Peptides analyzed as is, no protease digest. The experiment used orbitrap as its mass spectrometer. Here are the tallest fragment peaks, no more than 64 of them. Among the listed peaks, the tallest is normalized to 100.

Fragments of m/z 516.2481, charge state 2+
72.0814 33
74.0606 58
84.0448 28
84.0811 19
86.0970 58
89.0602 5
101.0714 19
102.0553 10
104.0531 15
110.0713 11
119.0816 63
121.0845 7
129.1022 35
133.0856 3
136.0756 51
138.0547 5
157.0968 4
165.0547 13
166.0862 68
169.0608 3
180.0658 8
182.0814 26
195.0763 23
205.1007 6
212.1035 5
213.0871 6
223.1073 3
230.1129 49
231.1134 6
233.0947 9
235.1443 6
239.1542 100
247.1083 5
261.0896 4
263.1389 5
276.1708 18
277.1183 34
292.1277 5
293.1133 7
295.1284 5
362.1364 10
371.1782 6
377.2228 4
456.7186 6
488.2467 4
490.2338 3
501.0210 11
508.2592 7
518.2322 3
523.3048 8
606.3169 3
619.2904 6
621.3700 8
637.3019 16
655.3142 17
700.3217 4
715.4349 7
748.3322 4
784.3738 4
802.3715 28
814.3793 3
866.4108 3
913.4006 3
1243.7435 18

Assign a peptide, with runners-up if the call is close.
TQFKTMEF
Reliability: firm

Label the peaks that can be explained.
166.0862: y1, 295.1284: y2, 655.3142: y5, 802.3715: y6, 230.1129: b2, 606.3169: b5, 866.4108: b7, 277.1183: y2-H2O, 637.3019: y5-H2O, 784.3738: y6-H2O, 913.4006: y7-NH3, 456.7186: y7-H2O++, 212.1035: b2-H2O, 213.0871: b2-NH3, 488.2467: b4-NH3, 74.0606: a1, 362.1364: internal TME, 490.2338: internal KTME, 508.2592: internal FKTM, 84.0448: imm(E-H2O), 84.0811: imm(K-NH3), 101.0714: imm(Q), 102.0553: imm(E), 104.0531: imm(M)

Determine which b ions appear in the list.
b2, b5 and b7.

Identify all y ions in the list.
y1, y2, y5 and y6.

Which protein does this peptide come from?
Microfibrillar-associated protein 3-like (MFAP3L, O75121), residues 223 to 230 (not unique: other genes encoding it, 1).